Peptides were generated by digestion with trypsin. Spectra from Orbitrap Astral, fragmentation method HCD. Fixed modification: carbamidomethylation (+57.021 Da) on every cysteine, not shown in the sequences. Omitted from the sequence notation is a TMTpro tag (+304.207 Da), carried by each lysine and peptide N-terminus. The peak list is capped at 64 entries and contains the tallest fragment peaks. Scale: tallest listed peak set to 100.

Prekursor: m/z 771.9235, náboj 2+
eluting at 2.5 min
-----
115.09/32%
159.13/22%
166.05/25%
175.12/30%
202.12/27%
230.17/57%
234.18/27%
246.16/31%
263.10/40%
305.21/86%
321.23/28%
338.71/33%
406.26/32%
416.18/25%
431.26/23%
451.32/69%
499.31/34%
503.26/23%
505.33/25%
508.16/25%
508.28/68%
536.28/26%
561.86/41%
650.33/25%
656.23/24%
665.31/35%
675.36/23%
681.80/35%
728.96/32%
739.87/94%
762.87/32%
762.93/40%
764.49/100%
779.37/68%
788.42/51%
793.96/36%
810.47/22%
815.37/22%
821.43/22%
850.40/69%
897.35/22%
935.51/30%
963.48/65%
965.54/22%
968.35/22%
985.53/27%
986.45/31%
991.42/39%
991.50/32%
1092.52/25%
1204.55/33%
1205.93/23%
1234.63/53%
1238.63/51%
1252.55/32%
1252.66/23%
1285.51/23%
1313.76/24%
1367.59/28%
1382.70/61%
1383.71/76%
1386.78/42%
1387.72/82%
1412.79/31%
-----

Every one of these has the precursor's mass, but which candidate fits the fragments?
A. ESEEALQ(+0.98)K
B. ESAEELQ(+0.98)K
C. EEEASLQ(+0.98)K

Choose A, ESEEALQ(+0.98)K. The b and y ion matches total 7 for A, 4 for B and 4 for C.

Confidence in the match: 95%
Explained peaks: y1 at 451.32, y4 at 764.49, b3 at 650.33, b4 at 779.37, b5 at 850.40, b6 at 963.48, b7 at 1092.52, a1 at 406.26, prec-H2O++ at 762.93, intact tag at 305.21